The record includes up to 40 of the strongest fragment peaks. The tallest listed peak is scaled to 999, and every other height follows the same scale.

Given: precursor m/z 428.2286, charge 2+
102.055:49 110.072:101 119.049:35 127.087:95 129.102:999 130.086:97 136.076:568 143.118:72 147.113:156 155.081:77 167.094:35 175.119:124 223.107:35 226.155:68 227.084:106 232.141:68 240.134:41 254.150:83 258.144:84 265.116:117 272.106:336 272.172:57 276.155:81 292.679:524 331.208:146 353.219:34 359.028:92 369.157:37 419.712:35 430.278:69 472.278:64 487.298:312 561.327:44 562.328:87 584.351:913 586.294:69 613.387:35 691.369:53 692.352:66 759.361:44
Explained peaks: y1 175.119; y2 232.141; y3 331.208; y4 430.278; y5 487.298; y6 584.351; y6²⁺ 292.679; b2 272.106; b3 369.157; precursor-NH3²⁺ 419.712; internal-PG-CO 127.087; internal-PG 155.081; internal-KP 226.155; internal-PGV 254.150; internal-PGVV 353.219
Assignment: C(+39.99)KPGVVGR
Confidence: 75%
Not ruled out: something unlisted 25%
Measured neutral mass: 854.443 Da

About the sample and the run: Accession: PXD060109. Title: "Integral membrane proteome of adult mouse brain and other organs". Sample source (organism): Mus musculus. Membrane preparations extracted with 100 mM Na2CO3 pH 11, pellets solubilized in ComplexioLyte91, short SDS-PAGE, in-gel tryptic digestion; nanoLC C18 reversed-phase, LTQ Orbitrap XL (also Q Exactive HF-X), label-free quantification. Sample details: genotype: wild type; material: bladder; extract: integral membrane fraction (carbonate-extracted); time: adult. Peptides were produced with trypsin as the protease.